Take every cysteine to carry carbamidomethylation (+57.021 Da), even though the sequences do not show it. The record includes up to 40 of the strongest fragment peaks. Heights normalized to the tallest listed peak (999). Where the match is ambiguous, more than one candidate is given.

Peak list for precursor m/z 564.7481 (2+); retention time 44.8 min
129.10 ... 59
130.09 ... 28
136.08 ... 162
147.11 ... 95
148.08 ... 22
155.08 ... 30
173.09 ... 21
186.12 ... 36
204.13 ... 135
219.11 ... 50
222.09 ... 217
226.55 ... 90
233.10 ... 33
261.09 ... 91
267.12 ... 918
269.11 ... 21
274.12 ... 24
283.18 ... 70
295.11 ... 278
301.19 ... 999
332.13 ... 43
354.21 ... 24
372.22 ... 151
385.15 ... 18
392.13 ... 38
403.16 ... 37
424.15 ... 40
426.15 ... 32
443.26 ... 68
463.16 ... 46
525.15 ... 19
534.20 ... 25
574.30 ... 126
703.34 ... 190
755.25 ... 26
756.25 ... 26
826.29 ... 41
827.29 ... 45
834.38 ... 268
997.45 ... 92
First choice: MYMEMAAPGK
ID confidence: 99%
Molecular formula: C48H77N11O14S3
Calculated mass: 1127.4814 Da
Error: +0.3 ppm
Share of listed intensity explained: 86%
Observed mass: 1127.482 Da
Stretches of unproven order: none
What each peak is: 147.11 is y1 | 204.13 is y2 | 301.19 is y3 | 372.22 is y4 | 443.26 is y5 | 574.30 is y6 | 703.34 is y7 | 834.38 is y8 | 997.45 is y9 | 295.11 is b2 | 426.15 is b3 | 129.10 is y1-H2O | 130.09 is y1-NH3 | 186.12 is y2-H2O | 283.18 is y3-H2O | 354.21 is y4-H2O | 267.12 is a2 | 155.08 is internal PG | 233.10 is internal ME-CO | 261.09 is internal ME | 274.12 is internal MAA | 332.13 is internal EMA | 392.13 is internal MEM | 403.16 is internal EMAA | 424.15 is internal YME | 136.08 is imm. Y

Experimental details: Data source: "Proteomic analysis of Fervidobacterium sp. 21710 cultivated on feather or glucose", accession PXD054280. Proteins extracted by bead-beating, short SDS-PAGE migration, single band excised, cysteines alkylated, trypsin digestion; peptides analysed on Orbitrap Exploris 480 in data-dependent mode; spectral counting. Conditions of this sample: organism: Fervidobacterium sp; strain: DSM 21710; genome: CP126500. The proteins were cleaved with trypsin. Acquisition was done on Orbitrap Exploris 480.